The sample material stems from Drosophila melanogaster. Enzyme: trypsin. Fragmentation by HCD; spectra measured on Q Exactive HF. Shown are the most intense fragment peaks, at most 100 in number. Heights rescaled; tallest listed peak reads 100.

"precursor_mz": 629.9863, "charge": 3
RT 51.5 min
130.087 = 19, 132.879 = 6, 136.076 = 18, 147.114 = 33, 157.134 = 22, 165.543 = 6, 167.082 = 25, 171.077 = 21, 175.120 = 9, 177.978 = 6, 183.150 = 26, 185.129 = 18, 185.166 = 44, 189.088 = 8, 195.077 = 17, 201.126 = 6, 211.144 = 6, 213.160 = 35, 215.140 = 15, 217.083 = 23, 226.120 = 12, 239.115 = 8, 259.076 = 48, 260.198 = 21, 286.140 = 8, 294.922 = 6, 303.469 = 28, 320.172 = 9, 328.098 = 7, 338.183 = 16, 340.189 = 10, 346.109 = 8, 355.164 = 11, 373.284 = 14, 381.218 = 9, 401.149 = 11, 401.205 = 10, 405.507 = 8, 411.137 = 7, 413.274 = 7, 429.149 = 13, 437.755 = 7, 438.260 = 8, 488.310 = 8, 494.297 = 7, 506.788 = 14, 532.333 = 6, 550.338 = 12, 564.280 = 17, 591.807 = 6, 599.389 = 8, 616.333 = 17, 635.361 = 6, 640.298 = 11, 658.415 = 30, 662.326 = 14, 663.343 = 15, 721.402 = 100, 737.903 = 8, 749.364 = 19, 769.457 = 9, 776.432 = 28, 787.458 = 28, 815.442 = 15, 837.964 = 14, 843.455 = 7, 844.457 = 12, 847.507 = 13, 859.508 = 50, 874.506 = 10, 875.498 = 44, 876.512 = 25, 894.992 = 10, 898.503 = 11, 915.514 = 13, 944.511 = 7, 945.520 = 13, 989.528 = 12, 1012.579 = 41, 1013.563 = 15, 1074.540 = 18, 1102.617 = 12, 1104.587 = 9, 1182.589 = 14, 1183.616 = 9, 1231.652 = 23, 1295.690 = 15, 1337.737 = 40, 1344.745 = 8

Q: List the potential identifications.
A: (-17.03)-QM(+15.99)STPIELDDRETLIK 0.99

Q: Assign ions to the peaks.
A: 721.402 (y12^2); 259.076 (b2); 147.114 (y1); 1231.652 (y10); 260.198 (y2); 130.087 (y1-NH3); 616.333 (y10^2); 195.077 (b2-CH4SO); 815.442 (y14^2); 373.284 (y3); 429.149 (b4-H2O); 1102.617 (y9); 989.528 (y8); 874.506 (y7); 340.189 (internal-PIE); 346.109 (b3); 1344.745 (y11); 286.140 (internal-STP); 328.098 (b3-H2O); 437.755 (y7^2)

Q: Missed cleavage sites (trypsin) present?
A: 1 skipped, after R11.

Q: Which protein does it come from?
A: T-complex protein 1 subunit delta (CCT4, Q9VK69), residues 143 to 158.

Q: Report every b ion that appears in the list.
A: b2 and b3.

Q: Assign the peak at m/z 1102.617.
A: The peak at m/z 1102.617 is y9: the last 9 residues (LDDRETLIK), charge 1+.